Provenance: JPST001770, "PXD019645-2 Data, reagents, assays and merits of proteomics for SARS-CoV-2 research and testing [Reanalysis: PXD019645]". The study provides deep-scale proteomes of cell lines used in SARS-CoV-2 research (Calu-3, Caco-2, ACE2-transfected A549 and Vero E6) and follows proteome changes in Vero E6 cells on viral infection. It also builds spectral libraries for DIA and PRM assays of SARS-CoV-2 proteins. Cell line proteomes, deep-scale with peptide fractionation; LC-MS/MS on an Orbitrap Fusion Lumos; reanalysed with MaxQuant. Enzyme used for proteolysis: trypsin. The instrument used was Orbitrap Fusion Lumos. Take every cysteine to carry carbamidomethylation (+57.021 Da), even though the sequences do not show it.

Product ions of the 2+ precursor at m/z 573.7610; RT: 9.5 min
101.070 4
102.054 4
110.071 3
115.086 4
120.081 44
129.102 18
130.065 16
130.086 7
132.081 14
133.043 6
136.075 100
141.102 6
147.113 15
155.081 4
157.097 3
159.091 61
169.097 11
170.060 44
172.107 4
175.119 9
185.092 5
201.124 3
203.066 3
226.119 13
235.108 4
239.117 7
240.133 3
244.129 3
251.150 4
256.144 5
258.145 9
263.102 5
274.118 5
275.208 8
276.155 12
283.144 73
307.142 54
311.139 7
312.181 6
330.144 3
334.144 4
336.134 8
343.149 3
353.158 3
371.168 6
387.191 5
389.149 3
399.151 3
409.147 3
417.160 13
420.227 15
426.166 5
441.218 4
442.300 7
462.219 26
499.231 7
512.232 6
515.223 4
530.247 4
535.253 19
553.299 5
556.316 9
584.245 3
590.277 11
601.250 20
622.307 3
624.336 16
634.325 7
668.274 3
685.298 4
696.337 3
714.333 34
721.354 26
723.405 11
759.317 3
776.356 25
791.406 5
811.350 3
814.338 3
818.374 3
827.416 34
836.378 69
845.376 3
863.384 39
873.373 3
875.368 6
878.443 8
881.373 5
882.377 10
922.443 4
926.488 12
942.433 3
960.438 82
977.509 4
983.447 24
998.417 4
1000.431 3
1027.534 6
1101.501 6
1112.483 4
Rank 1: YFDSVDICK
Reliability: firm
Next best: none close
Mods: only the fixed ones; Formula: C51H75N11O17S; Theoretical neutral mass: 1145.5063 Da; Mass error: +1.0 ppm; Share of listed intensity explained: 40%; Observed mass: 1145.507 Da
Marked peaks:
Imm-Y	136.08
a2	283.14
y7	836.38
y2	307.14
Imm-F	120.08
y6	721.35
y8	983.45
y4	535.25
y1-18	129.10
y1	147.11
y3	420.23
int(DSVD)	417.16
b2	311.14
y5	634.33
y1-17	130.09
Imm-C(cam)	133.04
b3	426.17
y7-18	818.37
int(DIC)	389.15
Apparently also in the isolation window: LHEWEDALVAYDKK, 3+, precursor 572.96. Ions: b2 251.15, y2 275.21, y4 553.30, y5 624.34, y6 723.41, b7 881.37